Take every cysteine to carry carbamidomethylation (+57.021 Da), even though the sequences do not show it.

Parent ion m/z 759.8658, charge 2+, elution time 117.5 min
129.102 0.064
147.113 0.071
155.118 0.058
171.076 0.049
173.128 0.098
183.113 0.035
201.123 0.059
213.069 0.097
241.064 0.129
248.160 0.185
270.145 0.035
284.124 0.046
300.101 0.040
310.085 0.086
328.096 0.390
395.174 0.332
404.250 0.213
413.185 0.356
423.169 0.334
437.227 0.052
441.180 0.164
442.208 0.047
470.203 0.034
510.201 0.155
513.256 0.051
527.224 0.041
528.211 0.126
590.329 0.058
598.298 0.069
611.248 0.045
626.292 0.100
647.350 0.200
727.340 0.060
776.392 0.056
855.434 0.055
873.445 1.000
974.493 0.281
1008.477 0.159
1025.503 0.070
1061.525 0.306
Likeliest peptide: CPSLSTPEGWGVTK, probability 0.99
Chemical formula: C66H103N17O22S; Explained intensity: 51%; Backbone bonds with an ion: 9 of 13; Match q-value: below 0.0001; Protein: Hcy-binding domain-containing protein (A0A8C4IDY6); Location: 357-370; Species: Dicentrarchus labrax; Observed mass: 1517.717 Da
Peak assignments: 873.445 (y8) | 1061.525 (y10) | 974.493 (y9) | 404.250 (y4) | 647.350 (y6) | 248.160 (y2) | 626.292 (internal PEGWGV) | 173.128 (internal SL-CO) | 147.113 (y1) | 129.102 (y1-H2O) | 201.123 (internal SL) | 590.329 (y5) | 776.392 (y7) | 855.434 (y8-H2O) | 437.227 (y8++) | 284.124 (internal PEG) | 527.224 (b5-H2O) | 183.113 (internal SL-H2O) | 470.203 (internal PEGW)

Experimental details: The sample comes from Dicentrarchus labrax. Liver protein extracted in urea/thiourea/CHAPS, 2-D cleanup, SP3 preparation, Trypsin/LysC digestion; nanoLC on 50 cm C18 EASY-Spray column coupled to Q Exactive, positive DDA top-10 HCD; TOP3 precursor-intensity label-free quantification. Sample conditions: material: liver; time: 85 days of feeding. The digestion used trypsin. Analysis was carried out on Q Exactive.